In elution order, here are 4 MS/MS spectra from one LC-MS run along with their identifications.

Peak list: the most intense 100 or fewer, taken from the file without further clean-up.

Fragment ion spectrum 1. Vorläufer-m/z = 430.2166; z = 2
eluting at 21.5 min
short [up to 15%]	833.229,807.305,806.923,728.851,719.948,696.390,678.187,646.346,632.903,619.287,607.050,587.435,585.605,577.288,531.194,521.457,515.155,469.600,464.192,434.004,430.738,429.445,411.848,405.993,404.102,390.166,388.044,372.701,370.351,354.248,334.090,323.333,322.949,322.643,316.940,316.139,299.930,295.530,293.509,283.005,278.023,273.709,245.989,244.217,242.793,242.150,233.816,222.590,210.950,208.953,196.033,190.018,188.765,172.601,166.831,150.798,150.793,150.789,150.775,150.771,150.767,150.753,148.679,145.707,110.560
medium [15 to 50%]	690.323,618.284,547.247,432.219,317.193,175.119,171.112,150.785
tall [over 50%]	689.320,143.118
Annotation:
y1	175.119
y3	317.193
y4	432.219
y5	547.247
y6	618.284
y7	689.320
b2	171.112
b3	242.150
a2	143.118
y6 M+1	619.287
y7 M+1	690.323
Hits:
1) GIAADDAAR, 99%
Modified residues: none | Molecular formula: C34H58N12O14 | Explained intensity: 47% | Order not shown by the fragments: G1-I2

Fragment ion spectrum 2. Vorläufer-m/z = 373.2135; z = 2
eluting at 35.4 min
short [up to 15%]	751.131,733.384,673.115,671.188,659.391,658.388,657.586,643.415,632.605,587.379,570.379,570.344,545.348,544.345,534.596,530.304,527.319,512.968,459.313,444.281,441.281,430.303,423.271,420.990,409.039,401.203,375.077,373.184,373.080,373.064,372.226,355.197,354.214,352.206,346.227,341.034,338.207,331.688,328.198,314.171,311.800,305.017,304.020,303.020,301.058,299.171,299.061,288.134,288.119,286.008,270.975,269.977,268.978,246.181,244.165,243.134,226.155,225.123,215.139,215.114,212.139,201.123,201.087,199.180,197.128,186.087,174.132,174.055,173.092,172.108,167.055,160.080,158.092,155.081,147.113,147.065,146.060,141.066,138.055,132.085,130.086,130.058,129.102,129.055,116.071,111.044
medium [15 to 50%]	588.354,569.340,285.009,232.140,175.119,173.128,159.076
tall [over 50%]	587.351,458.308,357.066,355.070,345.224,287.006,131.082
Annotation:
y1	175.119
y2	232.140
y3	345.224
y4	458.308
y5	587.351
y6	658.388
b2	159.076
b3	288.119
b4	401.203
y1-NH3	158.092
y2-NH3	215.114
y3-NH3	328.198
y4-NH3	441.281
y5-H2O	569.340
b2-H2O	141.066
a2	131.082
int AE-CO	173.092
int AE	201.087
int EL-CO	215.139
int EL-H2O	225.123
int EL	243.134
int AEL	314.171
a2 M+1	132.085
b2 M+1	160.080
y3 M+1	346.227
y4 M+1	459.313
y5-H2O M+1	570.344
y5 M+1	588.354
y6 M+1	659.391
Hits:
1) SAELIGR, 99%
Modified residues: none | Molecular formula: C31H56N10O11 | Explained intensity: 46% | Order not shown by the fragments: none

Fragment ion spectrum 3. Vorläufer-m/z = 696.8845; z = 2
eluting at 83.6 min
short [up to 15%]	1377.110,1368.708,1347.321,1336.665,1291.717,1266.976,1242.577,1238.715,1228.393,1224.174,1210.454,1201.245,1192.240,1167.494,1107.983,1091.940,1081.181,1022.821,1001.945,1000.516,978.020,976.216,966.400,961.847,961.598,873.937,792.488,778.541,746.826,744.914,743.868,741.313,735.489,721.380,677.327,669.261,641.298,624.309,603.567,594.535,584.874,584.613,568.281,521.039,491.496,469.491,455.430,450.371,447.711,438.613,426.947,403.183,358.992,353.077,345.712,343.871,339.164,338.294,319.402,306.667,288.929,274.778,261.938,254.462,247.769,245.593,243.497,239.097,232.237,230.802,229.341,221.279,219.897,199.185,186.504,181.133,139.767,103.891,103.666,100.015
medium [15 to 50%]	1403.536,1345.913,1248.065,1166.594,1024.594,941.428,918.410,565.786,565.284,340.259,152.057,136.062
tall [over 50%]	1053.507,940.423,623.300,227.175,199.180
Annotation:
y5	623.300
y8	940.423
y9	1053.507
y10	1166.594
b2	227.175
b3	340.259
a2	199.180
y5 M+1	624.309
y8 M+1	941.428
Hits:
1) LLIISTEPYSEK, 90%
Modified residues: none | Molecular formula: C64H105N13O21 | Explained intensity: 30% | Order not shown by the fragments: S5-E7, P8-K12

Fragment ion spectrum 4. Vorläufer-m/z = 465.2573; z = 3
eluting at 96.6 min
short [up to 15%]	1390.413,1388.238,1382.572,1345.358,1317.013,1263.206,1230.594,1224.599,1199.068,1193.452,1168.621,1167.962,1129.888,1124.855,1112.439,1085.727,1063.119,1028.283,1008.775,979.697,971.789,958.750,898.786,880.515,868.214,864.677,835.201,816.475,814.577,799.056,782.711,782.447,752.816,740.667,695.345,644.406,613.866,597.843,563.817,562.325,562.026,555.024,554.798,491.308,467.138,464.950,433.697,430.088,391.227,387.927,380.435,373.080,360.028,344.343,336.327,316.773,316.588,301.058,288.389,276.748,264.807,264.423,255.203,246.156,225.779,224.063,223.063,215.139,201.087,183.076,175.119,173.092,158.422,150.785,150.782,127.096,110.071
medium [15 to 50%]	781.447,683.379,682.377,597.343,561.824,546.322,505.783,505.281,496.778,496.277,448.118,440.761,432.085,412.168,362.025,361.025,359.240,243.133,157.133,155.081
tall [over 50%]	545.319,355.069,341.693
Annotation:
y1	175.119
y2	246.156
y3	359.240
y4	545.319
y5	682.377
y5++	341.693
y6	781.447
y6++	391.227
y7	880.515
y7++	440.761
y8++	505.281
y9++	561.824
y10++	597.343
b2	201.087
y8-H2O++	496.277
b2-H2O	183.076
a2	173.092
immonium H	110.071
y8-H2O++ M+1	496.778
y8++ M+1	505.783
y4 M+1	546.322
y9++ M+1	562.325
y10++ M+1	597.843
y5 M+1	683.379
y6 M+1	782.447
Hits:
1) EAALEVVHWIAR, 99%
Modified residues: none | Molecular formula: C64H100N18O17 | Explained intensity: 40% | Order not shown by the fragments: E1-A2

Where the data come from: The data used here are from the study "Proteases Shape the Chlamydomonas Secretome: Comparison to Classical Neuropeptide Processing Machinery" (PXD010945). Organism: Chlamydomonas reinhardtii. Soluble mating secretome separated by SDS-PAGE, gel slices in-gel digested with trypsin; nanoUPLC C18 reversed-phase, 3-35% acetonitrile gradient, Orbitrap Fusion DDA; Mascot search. Recorded for this sample: material: soluble secretome of mating gametes; extract: SDS-PAGE gel slice, tryptic digest. Protease: trypsin. The measurements were made on Orbitrap Fusion.